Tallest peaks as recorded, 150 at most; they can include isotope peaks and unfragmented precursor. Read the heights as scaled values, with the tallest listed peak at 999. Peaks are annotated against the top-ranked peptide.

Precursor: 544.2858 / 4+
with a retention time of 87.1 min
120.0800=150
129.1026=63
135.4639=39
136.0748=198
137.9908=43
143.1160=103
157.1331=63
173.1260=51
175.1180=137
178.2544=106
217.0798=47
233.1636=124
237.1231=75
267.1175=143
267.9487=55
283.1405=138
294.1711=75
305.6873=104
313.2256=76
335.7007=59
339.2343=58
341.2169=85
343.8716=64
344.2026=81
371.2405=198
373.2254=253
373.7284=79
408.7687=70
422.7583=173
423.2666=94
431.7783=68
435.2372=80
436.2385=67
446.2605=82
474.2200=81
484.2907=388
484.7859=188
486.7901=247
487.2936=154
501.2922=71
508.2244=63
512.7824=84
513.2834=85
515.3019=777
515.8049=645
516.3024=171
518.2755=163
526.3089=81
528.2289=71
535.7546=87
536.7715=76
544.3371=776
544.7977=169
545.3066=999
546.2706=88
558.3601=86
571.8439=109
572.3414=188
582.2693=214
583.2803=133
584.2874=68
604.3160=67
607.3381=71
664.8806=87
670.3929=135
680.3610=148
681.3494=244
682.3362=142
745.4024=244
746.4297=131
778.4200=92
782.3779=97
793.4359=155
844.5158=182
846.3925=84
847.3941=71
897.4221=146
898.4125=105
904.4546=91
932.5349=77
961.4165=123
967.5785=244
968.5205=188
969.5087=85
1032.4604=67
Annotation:
| m/z | ion |
|---|---|
| 515.3019 | b(10)++ |
| 515.8049 | b(10)++ 13C |
| 373.2254 | b(7)++ |
| 486.7901 | b(9)++ |
| 582.2693 | y(4)+ |
| 136.0748 | imm(Y) |
| 371.2405 | y(3)-CH4SO+ |
| 844.5158 | b(8)+ |
| 422.7583 | b(8)++ |
| 516.3024 | b(10)++ 13C2 |
| 518.2755 | y(4)-CH4SO+ |
| 487.2936 | b(9)++ 13C |
| 175.1180 | y(1)+ |
| 961.4165 | y(7)+ |
| 571.8439 | b(11)++ |
| 664.8806 | b(13)++ |
| 341.2169 | ALGV internal |
| 846.3925 | y(6)+ |
| 344.2026 | b(10)+++ 13C |
| 435.2372 | y(3)+ |
| 373.7284 | b(7)++ 13C |
| 294.1711 | b(2)+ |
| 847.3941 | y(6)+ 13C |
| 1032.4604 | y(8)+ |
| 343.8716 | b(10)+++ |
| 508.2244 | y(8)-NH3++ |
Shortlist:
1. HRPIALGVQGLADTYM(ox)M(ox)LR - 99%
Modifications: oxidation on M16 and oxidation on M17
Molecular formula: C94H156N28O27S2
Theoretical neutral mass: 2173.1136 Da
Explained intensity: 36%
Backbone bonds with an ion: 11 of 18
Residues the ladder does not order: H1-R2, P3-G7, T14-Y15, M17-L18

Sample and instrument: The protein sample was treated with trypsin for digestion. Which fragmentation method? HCD.